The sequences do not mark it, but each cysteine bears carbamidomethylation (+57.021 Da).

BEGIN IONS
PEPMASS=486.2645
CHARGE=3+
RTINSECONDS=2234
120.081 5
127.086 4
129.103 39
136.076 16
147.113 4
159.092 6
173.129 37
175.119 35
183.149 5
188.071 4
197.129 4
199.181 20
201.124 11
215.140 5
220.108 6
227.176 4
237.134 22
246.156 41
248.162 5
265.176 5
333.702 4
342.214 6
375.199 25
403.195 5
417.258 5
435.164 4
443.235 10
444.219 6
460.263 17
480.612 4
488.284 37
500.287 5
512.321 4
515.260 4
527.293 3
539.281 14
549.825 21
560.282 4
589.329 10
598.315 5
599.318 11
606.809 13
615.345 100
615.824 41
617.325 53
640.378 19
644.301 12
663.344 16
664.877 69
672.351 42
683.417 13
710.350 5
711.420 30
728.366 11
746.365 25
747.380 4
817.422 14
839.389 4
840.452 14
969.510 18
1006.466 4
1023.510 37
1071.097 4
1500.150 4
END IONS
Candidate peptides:
* IIREQAEELEAR: 99%
Modified residues: none
Calculated mass: 1455.7682 Da
Mass error: +2.4 ppm
Share of listed intensity explained: 41%
Cleavages seen: 10 of 11
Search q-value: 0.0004
Order taken from the database: R3-E4
Explained peaks:
617.325 y5
672.351 y11(2+)
246.156 y2
488.284 y4
175.119 y1
711.420 b6
375.199 y3
746.365 y6
199.181 a2
640.378 b5
969.510 b8
663.344 y11-H2O(2+)
840.452 b7
683.417 a6
606.809 y10-H2O(2+)
599.318 y5-H2O
227.176 b2
512.321 b4
527.293 IREQ internal

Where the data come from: Enzyme: trypsin. Fragment spectra were generated by HCD and measured on Q Exactive.